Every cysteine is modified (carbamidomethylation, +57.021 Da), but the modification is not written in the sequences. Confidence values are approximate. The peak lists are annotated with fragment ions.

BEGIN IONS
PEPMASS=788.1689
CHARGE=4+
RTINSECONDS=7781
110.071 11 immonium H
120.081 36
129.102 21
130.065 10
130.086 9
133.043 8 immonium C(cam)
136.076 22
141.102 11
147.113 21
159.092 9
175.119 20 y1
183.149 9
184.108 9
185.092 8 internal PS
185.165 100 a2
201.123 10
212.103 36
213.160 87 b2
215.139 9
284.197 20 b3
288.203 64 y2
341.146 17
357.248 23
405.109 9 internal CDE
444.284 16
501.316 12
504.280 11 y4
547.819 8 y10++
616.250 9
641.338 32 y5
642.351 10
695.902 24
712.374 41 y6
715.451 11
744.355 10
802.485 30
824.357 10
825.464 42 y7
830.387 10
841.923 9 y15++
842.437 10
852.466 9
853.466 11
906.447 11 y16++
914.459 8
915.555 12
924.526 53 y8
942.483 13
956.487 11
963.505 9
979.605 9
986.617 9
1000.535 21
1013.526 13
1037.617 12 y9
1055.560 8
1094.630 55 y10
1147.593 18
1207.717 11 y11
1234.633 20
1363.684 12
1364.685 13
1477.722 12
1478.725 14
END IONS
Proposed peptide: IVAPSGSTADKVVIEACDELGIVLAHTDLR
Estimated confidence: 90%
Other contenders: nothing close
Mods: only the fixed ones
Formula: C136H229N37O46S
Bond coverage: 14 of 29
Protein match: Bifunctional purine biosynthesis protein ATIC (Atic, Q9CWJ9)
Termini: one end was not made by the enzyme

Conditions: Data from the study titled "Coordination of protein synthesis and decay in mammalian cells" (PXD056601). Organism: Mus musculus. Protease: trypsin. Instrument = Orbitrap Exploris 480; fragmentation = HCD.